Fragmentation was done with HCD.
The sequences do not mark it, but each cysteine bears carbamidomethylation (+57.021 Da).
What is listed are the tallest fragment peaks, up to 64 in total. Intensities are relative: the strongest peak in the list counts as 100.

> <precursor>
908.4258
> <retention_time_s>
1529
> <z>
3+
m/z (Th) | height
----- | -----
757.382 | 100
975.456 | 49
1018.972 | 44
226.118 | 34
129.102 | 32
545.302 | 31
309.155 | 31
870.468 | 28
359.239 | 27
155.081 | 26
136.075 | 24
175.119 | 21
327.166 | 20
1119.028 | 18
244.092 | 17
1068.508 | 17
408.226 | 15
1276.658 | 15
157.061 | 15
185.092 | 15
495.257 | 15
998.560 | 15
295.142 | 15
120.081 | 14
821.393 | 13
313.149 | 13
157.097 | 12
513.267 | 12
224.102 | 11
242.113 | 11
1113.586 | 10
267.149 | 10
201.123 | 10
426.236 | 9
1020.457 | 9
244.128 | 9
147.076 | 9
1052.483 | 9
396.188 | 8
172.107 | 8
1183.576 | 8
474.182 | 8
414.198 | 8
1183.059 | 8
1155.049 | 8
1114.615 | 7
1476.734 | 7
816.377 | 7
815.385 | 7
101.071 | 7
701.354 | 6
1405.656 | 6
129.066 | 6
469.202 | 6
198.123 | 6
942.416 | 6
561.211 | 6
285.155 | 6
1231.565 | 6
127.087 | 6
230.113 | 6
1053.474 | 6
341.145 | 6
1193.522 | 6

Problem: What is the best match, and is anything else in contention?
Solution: SSSPGATVSPSSSDAEYDKLPDADLAR
How sure: 99%
Competing matches: nothing close

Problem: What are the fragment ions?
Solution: 101.07 -> GA-CO internal | 127.09 -> PG-CO internal | 129.07 -> GA internal | 136.08 -> Y immonium | 147.08 -> a2 | 155.08 -> PG internal | 157.06 -> b2-H2O | 157.10 -> SP-CO internal | 175.12 -> y1 | 185.09 -> SP internal | 201.12 -> TV internal | 224.10 -> SPG-H2O internal | 226.12 -> PGA internal | 230.11 -> GAT internal | 242.11 -> SPG internal | 244.09 -> b3-H2O | 244.13 -> DK internal | 313.15 -> SPGA internal | 327.17 -> PGAT internal | 341.15 -> b4-H2O | 359.24 -> y3 | 426.24 -> PGATV internal | 469.20 -> b6-H2O | 474.18 -> PSSSD internal | 513.27 -> PGATVS internal | 545.30 -> y5 | 757.38 -> y7 | 821.39 -> y24+++ | 870.47 -> y8 | 975.46 -> y18++ | 998.56 -> y9 | 1018.97 -> y19++ | 1068.51 -> y20++ | 1113.59 -> y10 | 1119.03 -> y21++ | 1183.06 -> y23++ | 1276.66 -> y11 | 1476.73 -> y13